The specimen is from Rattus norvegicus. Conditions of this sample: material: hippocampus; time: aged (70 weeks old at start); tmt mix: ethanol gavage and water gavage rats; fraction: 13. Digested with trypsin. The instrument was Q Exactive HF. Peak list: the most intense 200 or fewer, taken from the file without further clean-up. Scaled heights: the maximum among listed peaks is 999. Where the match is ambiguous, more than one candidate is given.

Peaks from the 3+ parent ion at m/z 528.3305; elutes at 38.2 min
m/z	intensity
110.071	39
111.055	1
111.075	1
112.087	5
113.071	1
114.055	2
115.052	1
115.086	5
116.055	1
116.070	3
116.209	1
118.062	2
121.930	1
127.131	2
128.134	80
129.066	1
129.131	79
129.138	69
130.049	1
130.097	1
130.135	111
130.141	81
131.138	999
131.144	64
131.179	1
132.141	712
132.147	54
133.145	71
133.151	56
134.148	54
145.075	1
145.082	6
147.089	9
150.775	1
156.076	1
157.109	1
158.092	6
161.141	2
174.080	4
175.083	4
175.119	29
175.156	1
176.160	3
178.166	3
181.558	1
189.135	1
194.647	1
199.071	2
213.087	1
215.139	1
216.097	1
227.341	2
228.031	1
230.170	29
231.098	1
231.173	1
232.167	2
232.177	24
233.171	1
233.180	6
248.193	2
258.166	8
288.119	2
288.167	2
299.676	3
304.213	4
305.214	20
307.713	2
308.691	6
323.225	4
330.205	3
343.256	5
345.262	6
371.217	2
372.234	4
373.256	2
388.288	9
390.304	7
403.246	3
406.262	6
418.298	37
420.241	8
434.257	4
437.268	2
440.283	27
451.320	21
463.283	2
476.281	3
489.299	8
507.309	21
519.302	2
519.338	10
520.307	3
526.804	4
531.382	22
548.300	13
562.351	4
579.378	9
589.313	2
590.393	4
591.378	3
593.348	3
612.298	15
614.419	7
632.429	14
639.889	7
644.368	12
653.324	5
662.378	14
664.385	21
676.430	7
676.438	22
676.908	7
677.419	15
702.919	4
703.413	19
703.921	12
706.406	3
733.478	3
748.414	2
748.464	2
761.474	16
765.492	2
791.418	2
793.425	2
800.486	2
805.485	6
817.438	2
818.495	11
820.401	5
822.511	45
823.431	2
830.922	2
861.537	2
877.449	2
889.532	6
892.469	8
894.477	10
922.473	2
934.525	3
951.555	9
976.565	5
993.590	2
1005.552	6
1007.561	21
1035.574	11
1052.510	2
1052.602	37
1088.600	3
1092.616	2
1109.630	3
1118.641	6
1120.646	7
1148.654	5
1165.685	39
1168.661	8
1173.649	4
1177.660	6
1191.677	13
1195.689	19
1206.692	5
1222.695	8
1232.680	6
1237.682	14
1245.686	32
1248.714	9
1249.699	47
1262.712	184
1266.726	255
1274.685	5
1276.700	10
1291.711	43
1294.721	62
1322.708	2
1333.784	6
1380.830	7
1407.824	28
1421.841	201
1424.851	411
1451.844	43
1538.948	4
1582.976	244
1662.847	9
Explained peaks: imm(R-NH3) at 112.087, tag reporter at 127.131, tag reporter at 128.134, tag reporter at 129.131, tag reporter at 129.138, tag reporter at 130.135, tag reporter at 130.141, tag reporter at 131.138, tag reporter at 131.144, tag reporter at 132.141, tag reporter at 132.147, tag reporter at 133.145, tag reporter at 133.151, tag reporter at 134.148, y(1)-H2O at 157.109, y(1)-NH3 at 158.092, y(1) at 175.119, y(2)++ at 304.213, intact tag at 305.214, a(1) at 390.304, y(5)-NH3++ at 403.246, b(1) at 418.298, y(6)++ at 476.281, b(2) at 531.382, y(2)-NH3 at 590.393, b(3)-H2O at 614.419, b(3) at 632.429, y(3)-H2O at 676.438, a(4) at 733.478, y(4)-NH3 at 748.464, b(4) at 761.474, y(4) at 765.492, b(5)-H2O at 800.486, y(5)-NH3 at 805.485, b(5) at 818.495, y(5) at 822.511, a(6) at 861.537, b(6) at 889.532, y(6)-NH3 at 934.525, y(6) at 951.555, b(7) at 976.565, y(7)-NH3 at 1035.574, y(7) at 1052.602, y(8)-NH3 at 1148.654, y(8) at 1165.685, precursor at 1582.976
Match: [TMTpro]-LITEGASK[TMTpro]R
P(correct): 0.90
Mods: a TMTpro tag on the N-terminus and a TMTpro tag on K8; Molecular formula: C57[13C]14H125N15[15N]4O20; Theoretical neutral mass: 1581.9699 Da; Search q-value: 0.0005; From protein: Isocitrate dehydrogenase [NAD] subunit alpha, mitochondrial (Idh3a, Q99NA5); Protein's organism: Rattus norvegicus